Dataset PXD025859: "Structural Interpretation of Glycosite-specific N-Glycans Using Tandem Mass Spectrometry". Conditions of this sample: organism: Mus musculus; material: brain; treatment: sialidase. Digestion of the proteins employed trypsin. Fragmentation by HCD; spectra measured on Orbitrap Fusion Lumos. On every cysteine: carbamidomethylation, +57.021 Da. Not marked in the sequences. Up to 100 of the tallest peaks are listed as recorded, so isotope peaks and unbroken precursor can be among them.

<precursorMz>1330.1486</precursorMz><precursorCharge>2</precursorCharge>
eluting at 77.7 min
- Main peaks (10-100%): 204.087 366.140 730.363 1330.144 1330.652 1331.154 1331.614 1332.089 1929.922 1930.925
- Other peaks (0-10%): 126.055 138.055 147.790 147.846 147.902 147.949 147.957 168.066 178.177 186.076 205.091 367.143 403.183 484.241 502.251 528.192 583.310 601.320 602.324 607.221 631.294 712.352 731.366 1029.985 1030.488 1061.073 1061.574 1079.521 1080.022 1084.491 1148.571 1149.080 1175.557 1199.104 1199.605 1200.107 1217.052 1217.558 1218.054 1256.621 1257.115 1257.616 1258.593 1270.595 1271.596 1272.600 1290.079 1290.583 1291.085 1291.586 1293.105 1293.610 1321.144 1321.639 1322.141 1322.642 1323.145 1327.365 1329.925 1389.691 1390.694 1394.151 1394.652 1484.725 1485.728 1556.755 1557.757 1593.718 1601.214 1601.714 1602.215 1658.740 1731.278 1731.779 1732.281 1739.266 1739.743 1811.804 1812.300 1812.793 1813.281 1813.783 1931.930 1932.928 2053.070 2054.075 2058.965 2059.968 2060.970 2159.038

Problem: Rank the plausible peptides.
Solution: VSDTVVEPYNATLSVHQLVENTDE
Match confidence: 99%
Close rivals: -

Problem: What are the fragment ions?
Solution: [(403.183, "b4"), (484.241, "b5-H2O"), (502.251, "b5"), (583.310, "b6-H2O"), (601.320, "b6"), (602.324, "b6 isotope"), (607.221, "y5"), (712.352, "b7-H2O"), (730.363, "b7"), (731.366, "b7 isotope"), (1029.985, "y18++"), (1030.488, "y18++ isotope"), (1079.521, "y19++"), (1080.022, "y19++ isotope"), (1084.491, "y9"), (1148.571, "b21++"), (1149.080, "b21++ isotope"), (1175.557, "b11"), (1199.104, "b22++"), (1199.605, "b22++ isotope"), (1200.107, "b22++ 2nd isotope"), (1256.621, "b23++"), (1257.115, "b23++ isotope"), (1257.616, "b23++ 2nd isotope"), (1258.593, "b12-H2O"), (1270.595, "y11"), (1271.596, "y11 isotope"), (1272.600, "y11 2nd isotope"), (1321.144, "precursor-H2O++"), (1321.639, "precursor-NH3++"), (1322.141, "precursor-NH3++ isotope"), (1322.642, "precursor-NH3++ 2nd isotope"), (1323.145, "precursor-NH3++ 3rd isotope"), (1330.144, "precursor++"), (1330.652, "precursor++ isotope"), (1331.154, "precursor++ 2nd isotope"), (1389.691, "b13"), (1390.694, "b13 isotope"), (1484.725, "y13"), (1485.728, "y13 isotope"), (1929.922, "y17"), (1930.925, "y17 isotope"), (1931.930, "y17 2nd isotope"), (1932.928, "y17 3rd isotope"), (2053.070, "b19"), (2054.075, "b19 isotope"), (2058.965, "y18"), (2059.968, "y18 isotope"), (2060.970, "y18 2nd isotope")]

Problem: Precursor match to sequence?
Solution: The calculated m/z equals 1330.1403; accordingly, the error equals +6.2 ppm.

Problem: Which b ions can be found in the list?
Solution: b4, b5, b6, b7, b11, b13, b19, b21, b22 and b23.

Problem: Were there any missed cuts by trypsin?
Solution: The peptide contains none.